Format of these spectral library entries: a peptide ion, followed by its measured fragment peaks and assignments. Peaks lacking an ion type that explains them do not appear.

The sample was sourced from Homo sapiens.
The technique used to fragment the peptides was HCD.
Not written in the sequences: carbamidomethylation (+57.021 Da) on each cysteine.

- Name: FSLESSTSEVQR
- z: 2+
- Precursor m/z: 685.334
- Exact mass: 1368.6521
#mass|Intensity|ion
101.072|1094|imm. Q
102.056|564|imm. E
120.081|4502|imm. F
173.129|1462|int(SL-CO)
175.119|1445|y1
201.124|1621|int(SL)
207.113|2465|a2
215.139|1584|int(LE-CO)
217.098|1272|b2-H2O
235.108|2678|b2
243.134|1854|int(LE)
303.178|685|y2
312.156|531|int(SLE-H2O)
330.165|821|int(SLE)
330.184|2664|b3-H2O
348.192|588|b3
402.247|972|y3
477.237|552|b4
531.287|531|y4
618.321|1847|y5
719.370|2211|y6
806.402|4258|y7
875.421|720|y8-H2O
893.434|10000|y8
1004.465|1189|y9-H2O
1022.477|6382|y9
1135.562|2252|y10
1222.595|1122|y11
END
Assignment confidence: 99%

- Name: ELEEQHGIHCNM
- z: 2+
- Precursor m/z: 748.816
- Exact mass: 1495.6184
#mass|Intensity|ion
110.071|2695|imm. H
133.043|1689|imm. C(cam)
215.139|10000|a2
225.123|1927|b2-H2O
241.082|1262|int(EE-H2O)
243.134|2949|b2
247.075|568|y2-NH3
258.108|687|int(EQ)
259.092|1256|int(EE)
264.101|961|y2
275.081|1654|int(CN)
298.097|1965|int(HC)
308.172|2067|int(HGI)
354.165|1650|b3-H2O
372.177|1257|b3
407.105|1641|y3-NH3
424.132|1653|y3
445.230|727|int(HGIH)
468.202|561|int(GIHC)
483.206|640|b4-H2O
528.247|1392|b9-H2O^2
537.251|550|b9^2
561.190|3853|y4
665.285|735|b11-H2O^2
665.777|1927|b11-NH3^2
714.269|523|y6-NH3
731.295|2637|y6
738.341|612|a6
766.333|629|b6
805.347|1901|b7-H2O
823.357|1643|b7
868.354|2480|y7
918.429|1526|b8-H2O
936.442|1620|b8
979.386|636|y8-NH3
1055.495|819|b9-H2O
1073.501|923|b9
1107.449|582|y9-H2O
1125.456|1306|y9
1254.497|1532|y10
END
Assignment confidence: 99%